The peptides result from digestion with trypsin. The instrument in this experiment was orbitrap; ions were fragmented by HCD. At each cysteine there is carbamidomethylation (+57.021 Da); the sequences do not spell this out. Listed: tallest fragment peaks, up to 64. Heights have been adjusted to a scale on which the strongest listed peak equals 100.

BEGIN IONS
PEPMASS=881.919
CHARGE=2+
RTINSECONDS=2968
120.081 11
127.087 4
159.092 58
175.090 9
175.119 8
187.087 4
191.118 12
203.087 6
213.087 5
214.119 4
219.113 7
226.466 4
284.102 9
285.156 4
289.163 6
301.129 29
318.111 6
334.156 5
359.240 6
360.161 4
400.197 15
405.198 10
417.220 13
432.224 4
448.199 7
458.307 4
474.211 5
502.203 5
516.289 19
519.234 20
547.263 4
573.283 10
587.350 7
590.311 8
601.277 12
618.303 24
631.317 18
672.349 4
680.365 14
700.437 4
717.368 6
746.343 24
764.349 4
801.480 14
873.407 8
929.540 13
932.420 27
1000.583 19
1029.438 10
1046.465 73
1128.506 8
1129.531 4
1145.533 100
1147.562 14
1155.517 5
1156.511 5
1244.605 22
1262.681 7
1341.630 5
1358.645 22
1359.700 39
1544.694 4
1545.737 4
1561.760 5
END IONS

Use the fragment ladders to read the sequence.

The neutral mass of the precursor (m/z 881.919, 2+) is 1761.823 Da.

Series: y; read from: C-terminus; start: water plus a proton (19.018):
y1 175.119: +156.101 = R
y2 289.163: +114.044 = N
y3 417.220: +128.057 = Q
y4 516.289: +99.069 = V
y5 631.317: +115.028 = D
y6 746.343: +115.026 = D
y7 932.420: +186.077 = W
y8 1046.465: +114.045 = N
y9 1145.533: +99.068 = V
y10 1244.605: +99.072 = V
y11 1358.645: +114.040 = N
Delta (MH+ - last y): 404.19 = residues left unassigned

With a proton (1.007) as the starting point, the b ladder from the N-terminus reads:
b2 219.113: +218.106 = a gap (could be A + F, in either order)
b4 519.234: +300.121 = a gap (could be H + Y, or N + W, in either order)
b5 618.303: +99.069 = V
b6 717.368: +99.065 = V

Given the precursor mass, the b ion at 219.113 and the y ion at 1358.645 break bonds that are 186.08 apart: W

These singly charged ions give only part of the sequence: <218.106>WNVVNWDDVQNR.

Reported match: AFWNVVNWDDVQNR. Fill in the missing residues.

The gap of 218.106 is AF, calculated 218.106.
The whole peptide comes to 1761.822 Da, against 1761.823 measured.

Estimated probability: 99%
Peak labels:
175.119  y1
289.163  y2
417.220  y3
516.289  y4
631.317  y5
746.343  y6
932.420  y7
1046.465  y8
1145.533  y9
1244.605  y10
1358.645  y11
219.113  b2
519.234  b4
618.303  b5
717.368  b6
400.197  y3-NH3
1029.438  y8-NH3
1128.506  y9-NH3
1341.630  y11-NH3
764.349  y12-NH3^2
502.203  b4-NH3
601.277  b5-NH3
191.118  a2
590.311  a5
873.407  prec-NH3^2
214.119  internal-NV
301.129  internal-WN
334.156  internal-FW
448.199  internal-FWN
547.263  internal-FWNV
120.081  immonium F
159.092  immonium W